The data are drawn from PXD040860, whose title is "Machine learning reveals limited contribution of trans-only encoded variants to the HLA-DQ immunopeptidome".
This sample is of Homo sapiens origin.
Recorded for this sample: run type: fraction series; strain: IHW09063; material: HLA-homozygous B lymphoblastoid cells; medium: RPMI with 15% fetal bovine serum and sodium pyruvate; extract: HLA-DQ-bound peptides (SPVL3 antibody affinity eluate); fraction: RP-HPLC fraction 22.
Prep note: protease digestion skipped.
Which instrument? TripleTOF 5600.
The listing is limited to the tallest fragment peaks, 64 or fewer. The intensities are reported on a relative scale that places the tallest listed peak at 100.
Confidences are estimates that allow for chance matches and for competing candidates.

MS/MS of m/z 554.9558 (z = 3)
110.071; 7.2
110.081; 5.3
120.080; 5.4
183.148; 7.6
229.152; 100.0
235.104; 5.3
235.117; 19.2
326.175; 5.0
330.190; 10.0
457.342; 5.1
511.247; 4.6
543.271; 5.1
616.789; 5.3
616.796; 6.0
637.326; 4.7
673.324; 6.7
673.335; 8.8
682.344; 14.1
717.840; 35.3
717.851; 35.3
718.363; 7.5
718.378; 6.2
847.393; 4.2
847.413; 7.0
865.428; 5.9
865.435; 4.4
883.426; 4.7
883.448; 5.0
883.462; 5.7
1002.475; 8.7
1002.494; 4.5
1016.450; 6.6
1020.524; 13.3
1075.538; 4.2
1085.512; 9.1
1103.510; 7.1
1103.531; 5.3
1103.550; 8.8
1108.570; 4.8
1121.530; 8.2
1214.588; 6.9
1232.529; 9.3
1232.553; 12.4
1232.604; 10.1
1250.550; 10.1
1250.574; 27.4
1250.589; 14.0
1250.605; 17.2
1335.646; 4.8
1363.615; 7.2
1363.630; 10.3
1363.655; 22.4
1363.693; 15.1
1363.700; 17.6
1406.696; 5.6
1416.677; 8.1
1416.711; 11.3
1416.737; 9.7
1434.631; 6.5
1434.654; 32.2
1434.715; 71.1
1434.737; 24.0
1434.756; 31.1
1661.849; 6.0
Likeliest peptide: HPIDGYLSHTELAPL
Chance of being right: 99%
Calculated mass: 1661.8413 Da; Precursor error: +2.6 ppm; Matched intensity: 47%; Protein match: SPARC (SPARC, P09486); Residues: 241-255; Measured neutral mass: 1661.846 Da
Identified fragments: 110.071 immonium H, 229.152 y2, 235.117 b2, 326.175 internal PID, 330.190 b3-H2O, 616.789 b11-H2O++, 673.335 b12-H2O++, 717.851 b13++, 718.363 b13++ 13C, 865.428 b8-H2O, 883.426 b8, 1002.475 b9-H2O, 1103.531 b10-H2O, 1121.530 b10, 1232.553 b11-H2O, 1250.574 b11, 1335.646 a12, 1363.655 b12, 1406.696 a13, 1416.677 b13-H2O, 1434.715 b13